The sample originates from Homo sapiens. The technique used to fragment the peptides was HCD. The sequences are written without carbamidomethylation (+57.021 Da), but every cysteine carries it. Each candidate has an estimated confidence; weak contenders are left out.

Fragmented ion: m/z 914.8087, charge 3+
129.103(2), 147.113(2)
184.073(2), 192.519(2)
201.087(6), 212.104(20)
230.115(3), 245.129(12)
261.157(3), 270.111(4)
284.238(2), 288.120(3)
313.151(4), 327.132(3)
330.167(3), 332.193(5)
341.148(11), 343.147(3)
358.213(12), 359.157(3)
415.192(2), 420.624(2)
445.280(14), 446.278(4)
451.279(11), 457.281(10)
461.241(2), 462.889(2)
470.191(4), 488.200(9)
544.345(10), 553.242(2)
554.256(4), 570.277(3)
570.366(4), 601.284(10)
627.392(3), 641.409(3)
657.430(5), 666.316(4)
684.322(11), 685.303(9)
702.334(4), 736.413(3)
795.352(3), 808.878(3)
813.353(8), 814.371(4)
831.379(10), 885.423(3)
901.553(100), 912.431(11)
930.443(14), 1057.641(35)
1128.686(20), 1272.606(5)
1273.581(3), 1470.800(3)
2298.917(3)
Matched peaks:
ion	m/z
y1-18	129.103
y1	147.113
internal-AE	201.087
internal-PN	212.104
internal-SAA	230.115
internal-PF	245.129
y2	261.157
b3-18	270.111
b3	288.120
internal-NDP	327.132
internal-TEV	330.167
y3	332.193
b4-18	341.148
internal-PFL	358.213
b4	359.157
y4	445.280
y8^2+	451.279
internal-VPFL	457.281
b5-18	470.191
b5	488.200
y5	544.345
internal-PFLVL	570.366
b6	601.284
y6	657.430
b7-18	684.322
b7	702.334
b8	831.379
y8	901.553
b9-18	912.431
b9	930.443
y10	1057.641
y11	1128.686
b12	1272.606
Best hit: ESAAELTEVLNDPNMAGVPFLVLANK
Match probability: 0.99
Matched intensity: 81%
Protein match: ADP-ribosylation factor-like protein 11 (ARL11, Q969Q4)
Protein positions: 98-123
Observed mass: 2741.404 Da